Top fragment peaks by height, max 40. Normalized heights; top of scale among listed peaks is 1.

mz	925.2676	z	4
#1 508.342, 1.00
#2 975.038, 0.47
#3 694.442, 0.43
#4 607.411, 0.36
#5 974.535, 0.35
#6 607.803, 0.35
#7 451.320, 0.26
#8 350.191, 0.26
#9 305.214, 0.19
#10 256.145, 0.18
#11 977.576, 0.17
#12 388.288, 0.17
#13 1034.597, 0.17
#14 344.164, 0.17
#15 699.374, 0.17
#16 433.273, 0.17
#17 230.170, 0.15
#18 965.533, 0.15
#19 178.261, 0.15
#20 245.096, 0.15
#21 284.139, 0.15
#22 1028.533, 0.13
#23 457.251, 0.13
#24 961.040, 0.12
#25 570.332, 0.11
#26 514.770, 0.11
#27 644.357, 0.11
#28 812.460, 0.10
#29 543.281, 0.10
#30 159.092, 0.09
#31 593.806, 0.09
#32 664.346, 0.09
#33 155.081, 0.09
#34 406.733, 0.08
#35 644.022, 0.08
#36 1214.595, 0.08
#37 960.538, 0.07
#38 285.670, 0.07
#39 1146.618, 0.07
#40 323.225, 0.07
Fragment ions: 451.32 (y1), 508.34 (y2), 607.41 (y3), 694.44 (y4), 977.58 (y6), 1034.60 (y7), 433.27 (b1), 570.33 (b2), 285.67 (b2²⁺), 699.37 (b3), 350.19 (b3²⁺), 812.46 (b4), 406.73 (b4²⁺), 1028.53 (b6), 514.77 (b6²⁺), 543.28 (b7²⁺), 1214.60 (b8), 607.80 (b8²⁺), 664.35 (b9²⁺), 974.54 (b12²⁺), 965.53 (b12-H2O²⁺), 155.08 (internal-GP), 245.10 (internal-PM(ox)), 256.15 (internal-PW-CO), 284.14 (internal-PW), 344.16 (internal-PM(ox)V), 457.25 (internal-PM(ox)VL), 159.09 (W immonium), 305.21 (intact tag), 975.04 (b12²⁺ iso1)
Hits:
- (tmtpro)-QHEITDGEITSK(tmtpro)PM(ox)VLFLGPWSVGK(tmtpro) (prob. 99%)
Chemical formula: C150[13C]21H272N34[15N]6O47S | Cleavages seen: 15 of 24 | Source protein: Sarcalumenin (Srl, Q7TQ48) | Protein positions: 81-105 | Species: Mus musculus | Precursor neutral mass: 3697.041 Da | Residues whose order the peaks leave open: T5-D6, T10-K12, P13-L18, P20-W21

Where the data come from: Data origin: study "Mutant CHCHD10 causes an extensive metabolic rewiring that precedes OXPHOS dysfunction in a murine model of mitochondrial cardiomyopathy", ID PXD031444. organism=Mus musculus. Conditions of this sample: material: heart. Protein cleavage by trypsin. Spectra from Orbitrap Fusion Lumos, fragmentation method HCD.